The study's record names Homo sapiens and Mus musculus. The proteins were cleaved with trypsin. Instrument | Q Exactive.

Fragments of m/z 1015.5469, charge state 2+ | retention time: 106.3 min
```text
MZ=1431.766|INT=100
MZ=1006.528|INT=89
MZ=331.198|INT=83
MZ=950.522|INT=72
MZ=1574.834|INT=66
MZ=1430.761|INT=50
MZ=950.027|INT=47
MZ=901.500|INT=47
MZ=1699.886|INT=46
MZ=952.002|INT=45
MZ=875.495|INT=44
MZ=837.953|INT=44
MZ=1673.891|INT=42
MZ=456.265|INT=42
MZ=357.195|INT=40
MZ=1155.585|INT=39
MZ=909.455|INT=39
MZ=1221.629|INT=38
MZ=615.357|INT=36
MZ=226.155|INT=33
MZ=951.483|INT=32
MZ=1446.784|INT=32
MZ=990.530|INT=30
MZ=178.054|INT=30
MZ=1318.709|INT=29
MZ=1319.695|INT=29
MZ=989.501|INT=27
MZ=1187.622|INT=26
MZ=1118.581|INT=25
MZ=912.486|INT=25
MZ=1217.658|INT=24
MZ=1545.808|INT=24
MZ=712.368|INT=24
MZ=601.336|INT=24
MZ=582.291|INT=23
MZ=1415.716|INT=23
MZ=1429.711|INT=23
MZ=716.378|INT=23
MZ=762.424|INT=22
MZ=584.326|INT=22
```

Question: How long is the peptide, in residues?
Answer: A total of 18 residues.

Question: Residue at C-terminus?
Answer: K = lysine.

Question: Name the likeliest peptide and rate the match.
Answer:
1. MPKVQQTVQDLFGRAPSK 0.99

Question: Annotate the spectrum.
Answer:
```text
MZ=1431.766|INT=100 unassigned
MZ=1006.528|INT=89 parent-H2O 2+
MZ=331.198|INT=83 y3
MZ=950.522|INT=72 y17 2+ isotope
MZ=1574.834|INT=66 y14
MZ=1430.761|INT=50 unassigned
MZ=950.027|INT=47 y17 2+
MZ=901.500|INT=47 y16 2+
MZ=1699.886|INT=46 b15
MZ=952.002|INT=45 unassigned
MZ=875.495|INT=44 y8
MZ=837.953|INT=44 unassigned
MZ=1673.891|INT=42 y15
MZ=456.265|INT=42 b4
MZ=357.195|INT=40 b3
MZ=1155.585|INT=39 b10
MZ=909.455|INT=39 unassigned
MZ=1221.629|INT=38 unassigned
MZ=615.357|INT=36 y6
MZ=226.155|INT=33 PK internal
MZ=951.483|INT=32 unassigned
MZ=1446.784|INT=32 y13
MZ=990.530|INT=30 y9
MZ=178.054|INT=30 unassigned
MZ=1318.709|INT=29 y12
MZ=1319.695|INT=29 unassigned
MZ=989.501|INT=27 unassigned
MZ=1187.622|INT=26 unassigned
MZ=1118.581|INT=25 y10
MZ=912.486|INT=25 b8
MZ=1217.658|INT=24 y11
MZ=1545.808|INT=24 unassigned
MZ=712.368|INT=24 b6
MZ=601.336|INT=24 unassigned
MZ=582.291|INT=23 unassigned
MZ=1415.716|INT=23 b12
MZ=1429.711|INT=23 unassigned
MZ=716.378|INT=23 unassigned
MZ=762.424|INT=22 y7
MZ=584.326|INT=22 b5
```

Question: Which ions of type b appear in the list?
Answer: b3, b4, b5, b6, b8, b10, b12 and b15.

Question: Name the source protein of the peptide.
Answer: Stress-70 protein, mitochondrial (HSPA9, P38646, Homo sapiens), residues 392 to 409 (shared; other genes: 1).

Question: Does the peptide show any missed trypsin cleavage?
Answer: 2 skipped, after K3 and R14.